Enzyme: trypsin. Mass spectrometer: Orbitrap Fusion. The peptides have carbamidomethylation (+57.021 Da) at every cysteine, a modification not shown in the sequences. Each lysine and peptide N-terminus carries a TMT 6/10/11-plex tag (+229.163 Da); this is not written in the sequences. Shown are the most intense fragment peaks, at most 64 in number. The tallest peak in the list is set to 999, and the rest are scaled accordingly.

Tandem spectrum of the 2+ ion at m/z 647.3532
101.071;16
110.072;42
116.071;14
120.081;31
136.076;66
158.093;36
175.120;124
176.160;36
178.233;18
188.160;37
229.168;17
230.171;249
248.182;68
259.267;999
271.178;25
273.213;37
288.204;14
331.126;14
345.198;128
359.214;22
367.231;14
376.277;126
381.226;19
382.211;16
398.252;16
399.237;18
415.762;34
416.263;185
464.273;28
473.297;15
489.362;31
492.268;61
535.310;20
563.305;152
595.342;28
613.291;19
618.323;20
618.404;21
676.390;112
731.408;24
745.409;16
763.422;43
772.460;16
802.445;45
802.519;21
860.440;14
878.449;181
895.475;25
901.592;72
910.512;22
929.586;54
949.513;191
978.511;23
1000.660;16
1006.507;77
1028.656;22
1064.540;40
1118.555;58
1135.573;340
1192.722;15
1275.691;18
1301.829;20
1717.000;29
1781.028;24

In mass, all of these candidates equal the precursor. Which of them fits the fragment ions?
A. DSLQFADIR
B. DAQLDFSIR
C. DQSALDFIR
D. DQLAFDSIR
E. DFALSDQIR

E - DFALSDQIR.

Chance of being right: 99%
Explained peaks:
y1	175.12
y2	288.20
y3	416.26
y5	618.32
y6	731.41
y7	802.45
y8	949.51
b1	345.20
b2	492.27
b3	563.31
b4	676.39
b5	763.42
b6	878.45
b7	1006.51
y1-NH3	158.09
y2-NH3	271.18
y3-H2O	398.25
y3-NH3	399.24
b5-H2O	745.41
b6-H2O	860.44
a2	464.27
a3	535.31
a7	978.51
internal SDQ	331.13
Q immonium	101.07
F immonium	120.08
tag ion	230.17